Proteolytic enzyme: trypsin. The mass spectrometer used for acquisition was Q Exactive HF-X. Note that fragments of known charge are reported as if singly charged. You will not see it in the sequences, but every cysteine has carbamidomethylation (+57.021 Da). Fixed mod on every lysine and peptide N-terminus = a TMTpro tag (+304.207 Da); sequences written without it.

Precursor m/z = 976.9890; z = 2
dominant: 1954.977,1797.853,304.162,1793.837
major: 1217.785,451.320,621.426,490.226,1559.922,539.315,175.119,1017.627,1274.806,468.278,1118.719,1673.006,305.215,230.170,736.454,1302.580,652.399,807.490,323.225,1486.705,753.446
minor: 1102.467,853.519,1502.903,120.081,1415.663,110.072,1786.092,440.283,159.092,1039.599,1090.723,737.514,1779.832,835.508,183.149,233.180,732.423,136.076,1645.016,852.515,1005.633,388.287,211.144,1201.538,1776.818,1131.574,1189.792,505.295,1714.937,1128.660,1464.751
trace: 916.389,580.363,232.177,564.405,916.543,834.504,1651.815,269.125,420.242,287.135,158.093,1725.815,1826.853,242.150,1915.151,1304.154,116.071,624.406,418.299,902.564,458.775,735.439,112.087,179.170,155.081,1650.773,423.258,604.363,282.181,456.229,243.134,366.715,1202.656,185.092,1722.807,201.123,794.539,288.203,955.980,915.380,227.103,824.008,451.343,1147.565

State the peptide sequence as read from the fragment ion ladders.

With m/z 976.9890 and charge 2+, the precursor has a neutral mass of 1951.963 Da.

Reading from the C-terminal end, the y series starts at water plus a proton (19.018):
y1 175.119: +156.101 = R
y2 304.162: +129.043 = E
y ion 490.226: +186.064 = perhaps W, or A + D, or E + G (order unknown)
y ion 915.380: +425.154 = residues not identified by this step
Spacing between the final y ion and MH+: 1037.59 = residues not identified by this step

b ions read from the N-terminal end; the starting point is a proton (1.007):
b1 468.278: +467.271 = Y with the terminal +304.21
b2 539.315: +71.037 = A
b3 652.399: +113.084 = L/I
b4 753.446: +101.047 = T
b5 852.515: +99.069 = V

The complement of y 915.380 lies 186.08 from b 852.515: W

Together the steps give YALTVW(425.154 Da)(186.064 Da)ER, with each open stretch written as its mass. Any L could be I.

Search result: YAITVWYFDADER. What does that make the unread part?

The gap of 425.154 is YFD, calculated 425.159.
The gap of 186.064 is AD, calculated 186.064.
The peptide's calculated mass is 1951.964 Da.

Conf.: high
Annotated peaks:
ion	m/z
y1+ +R	175.119
y2+ +E	304.162
y4+ +AD	490.226
y7+ +YFD	915.380
b1+ +Y	468.278
b2+ +A	539.315
b3+ +I	652.399
b4+ +T	753.446
b5+ +V	852.515
y1-NH3+	158.093
y2-NH3+	287.135
b4-H2O+	735.439
b5-H2O+	834.504
a1+	440.283
a3+	624.406
imm R-NH3	112.087
imm F	120.081
imm Y	136.076
imm W	159.092
whole tag	305.215